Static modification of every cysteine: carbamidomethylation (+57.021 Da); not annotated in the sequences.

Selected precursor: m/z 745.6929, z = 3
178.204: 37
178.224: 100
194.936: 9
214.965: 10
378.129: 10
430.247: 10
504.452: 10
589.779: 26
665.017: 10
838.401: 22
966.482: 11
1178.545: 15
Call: AQLK(+114.04)SEAAGSPDQGSTYSPAR
Probability correct: 0.60
Alternatives: another sequence or form [0.40]
Marked peaks: 430.25 y4, 589.78 y11++, 838.40 y8, 966.48 y9, 1178.55 y11

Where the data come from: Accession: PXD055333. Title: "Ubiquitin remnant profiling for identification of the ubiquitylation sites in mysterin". The specimen is from Homo sapiens. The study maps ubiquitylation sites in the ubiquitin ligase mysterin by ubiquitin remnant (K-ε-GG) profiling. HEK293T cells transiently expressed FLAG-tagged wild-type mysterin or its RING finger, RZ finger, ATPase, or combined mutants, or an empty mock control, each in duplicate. The sample: strain: HEK293T; material: cells; genotype: mysterin RING finger and RZ finger mutant (H4014N/H4509A) overexpression; extract: K-ε-GG ubiquitin remnant peptide enrichment. The digestion used trypsin. The fragmentation method was HCD, and the measurements were made on Orbitrap Fusion Lumos.